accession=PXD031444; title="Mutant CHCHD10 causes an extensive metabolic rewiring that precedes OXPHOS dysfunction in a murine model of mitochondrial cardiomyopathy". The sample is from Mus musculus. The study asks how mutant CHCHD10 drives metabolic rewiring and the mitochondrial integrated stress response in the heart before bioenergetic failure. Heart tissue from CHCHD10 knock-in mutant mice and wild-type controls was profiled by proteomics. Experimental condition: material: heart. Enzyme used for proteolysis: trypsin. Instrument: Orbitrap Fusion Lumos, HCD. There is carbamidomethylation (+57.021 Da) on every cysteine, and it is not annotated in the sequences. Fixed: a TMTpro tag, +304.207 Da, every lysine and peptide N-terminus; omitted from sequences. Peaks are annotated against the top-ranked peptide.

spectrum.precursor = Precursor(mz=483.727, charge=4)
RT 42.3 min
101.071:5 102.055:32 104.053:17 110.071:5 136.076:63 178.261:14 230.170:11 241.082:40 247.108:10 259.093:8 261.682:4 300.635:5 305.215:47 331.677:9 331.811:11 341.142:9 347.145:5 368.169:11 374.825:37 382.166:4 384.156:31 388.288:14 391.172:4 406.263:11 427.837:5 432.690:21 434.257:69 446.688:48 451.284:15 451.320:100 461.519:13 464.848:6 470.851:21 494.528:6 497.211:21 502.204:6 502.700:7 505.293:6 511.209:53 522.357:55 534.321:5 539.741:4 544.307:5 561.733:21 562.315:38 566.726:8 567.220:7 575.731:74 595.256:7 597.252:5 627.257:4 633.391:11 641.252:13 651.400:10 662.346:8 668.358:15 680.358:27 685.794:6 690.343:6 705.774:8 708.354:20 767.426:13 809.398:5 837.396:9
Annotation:
451.320 → y1
522.357 → y2
261.682 → y2++
651.400 → y3
685.794 → y8++
434.257 → b1
562.315 → b2
633.391 → y3-H2O
595.256 → y7-H2O++
544.307 → b2-H2O
708.354 → b3-NH3
406.263 → a1
534.321 → a2
101.071 → imm. Q
102.055 → imm. E
104.053 → imm. M
136.076 → imm. Y
305.215 → tag ion
Sequences that fit:
* EQYEEEMEAK + a calcium ion in place of two protons (+37.947 Da) (site open) (very likely, 90%)
Measured neutral mass: 1930.879 Da